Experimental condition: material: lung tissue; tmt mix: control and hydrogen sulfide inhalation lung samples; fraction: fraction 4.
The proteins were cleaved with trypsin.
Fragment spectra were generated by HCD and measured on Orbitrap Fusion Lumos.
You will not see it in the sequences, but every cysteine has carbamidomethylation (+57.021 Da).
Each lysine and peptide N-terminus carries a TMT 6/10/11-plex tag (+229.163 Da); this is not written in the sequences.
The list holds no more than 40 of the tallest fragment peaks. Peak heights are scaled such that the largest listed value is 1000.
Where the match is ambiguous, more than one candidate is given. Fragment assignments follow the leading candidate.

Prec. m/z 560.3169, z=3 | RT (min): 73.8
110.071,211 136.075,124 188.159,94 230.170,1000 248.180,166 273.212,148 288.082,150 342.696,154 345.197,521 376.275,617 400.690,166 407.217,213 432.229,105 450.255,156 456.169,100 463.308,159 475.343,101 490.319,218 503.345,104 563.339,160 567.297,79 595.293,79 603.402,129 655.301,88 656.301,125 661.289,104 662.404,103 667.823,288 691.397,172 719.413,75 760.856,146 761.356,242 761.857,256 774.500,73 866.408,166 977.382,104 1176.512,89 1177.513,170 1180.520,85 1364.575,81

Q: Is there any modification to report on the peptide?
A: Yes, it carries oxidation on M5.

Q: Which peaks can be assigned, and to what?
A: y1 (376.275); y2 (490.319); y3 (603.402); b2 (450.255); b3 (563.339); b4 (691.397); immonium H (110.071); immonium Y (136.075); whole tag (230.170)

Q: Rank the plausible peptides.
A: GYIQM[Oxidation]THLNK
Reliability: confident, 99%
Other candidates: none in contention

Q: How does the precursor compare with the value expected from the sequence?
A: Theory gives m/z 560.3165; the error is then +0.6 ppm.

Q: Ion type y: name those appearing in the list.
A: y1, y2 and y3.

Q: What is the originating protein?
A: Multidrug resistance-associated protein 1 (ABCC1, A0A8D0QZX2), residues 63 to 72; it is shared, with other genes numbering 2.